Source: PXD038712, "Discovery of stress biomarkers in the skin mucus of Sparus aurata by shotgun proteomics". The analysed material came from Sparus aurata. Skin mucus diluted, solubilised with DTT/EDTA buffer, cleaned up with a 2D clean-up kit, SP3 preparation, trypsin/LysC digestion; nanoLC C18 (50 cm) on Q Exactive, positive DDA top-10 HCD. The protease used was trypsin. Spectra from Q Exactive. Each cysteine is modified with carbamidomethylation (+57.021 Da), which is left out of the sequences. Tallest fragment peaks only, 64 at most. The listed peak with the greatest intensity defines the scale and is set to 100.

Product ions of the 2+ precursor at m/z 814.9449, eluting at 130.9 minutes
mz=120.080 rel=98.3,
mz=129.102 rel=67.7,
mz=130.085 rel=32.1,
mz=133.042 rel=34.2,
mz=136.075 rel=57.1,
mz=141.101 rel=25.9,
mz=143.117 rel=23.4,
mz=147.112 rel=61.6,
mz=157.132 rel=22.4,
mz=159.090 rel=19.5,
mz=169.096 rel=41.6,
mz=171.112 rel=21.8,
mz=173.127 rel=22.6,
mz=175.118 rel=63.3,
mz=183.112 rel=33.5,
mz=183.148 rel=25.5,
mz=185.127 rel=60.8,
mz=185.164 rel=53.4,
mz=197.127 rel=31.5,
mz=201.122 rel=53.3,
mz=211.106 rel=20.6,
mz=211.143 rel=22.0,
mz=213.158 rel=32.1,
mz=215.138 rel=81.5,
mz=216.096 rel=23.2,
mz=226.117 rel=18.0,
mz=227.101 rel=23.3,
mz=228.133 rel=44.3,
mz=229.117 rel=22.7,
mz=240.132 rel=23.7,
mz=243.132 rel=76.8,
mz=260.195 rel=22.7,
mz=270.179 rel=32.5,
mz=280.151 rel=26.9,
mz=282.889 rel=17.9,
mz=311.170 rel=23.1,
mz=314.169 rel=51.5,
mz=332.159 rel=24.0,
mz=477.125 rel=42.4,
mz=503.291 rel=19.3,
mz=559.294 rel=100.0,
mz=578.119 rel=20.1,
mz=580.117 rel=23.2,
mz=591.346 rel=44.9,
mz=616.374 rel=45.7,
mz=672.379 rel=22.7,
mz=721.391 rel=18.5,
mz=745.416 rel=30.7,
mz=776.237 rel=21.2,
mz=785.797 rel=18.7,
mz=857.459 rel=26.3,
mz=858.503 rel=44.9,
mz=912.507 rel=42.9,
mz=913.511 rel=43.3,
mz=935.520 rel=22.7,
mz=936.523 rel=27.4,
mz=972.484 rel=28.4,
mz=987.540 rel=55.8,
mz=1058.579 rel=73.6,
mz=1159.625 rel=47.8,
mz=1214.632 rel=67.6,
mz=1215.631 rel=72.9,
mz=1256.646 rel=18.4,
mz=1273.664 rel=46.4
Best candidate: ELLNTAELELNTLR
Chance of being right: 99%
Mods: none
Calculated monoisotopic mass: 1627.8781 Da
Share of listed intensity explained: 27%
Source protein: Nucleoprotein TPR (TPR, A0A671WMD6)
Protein positions: 865-878
Organism: Sparus aurata
Precursor neutral mass: 1627.875 Da
Peak assignments:
ion	m/z
a2	215.138
b2	243.132
y9	1058.579
y1	175.118
y8	987.540
int(AEL)	314.169
y10	1159.625
y11	1273.664
y5	616.374
y7	858.503
y6	745.416
y4	503.291
y11-NH3	1256.646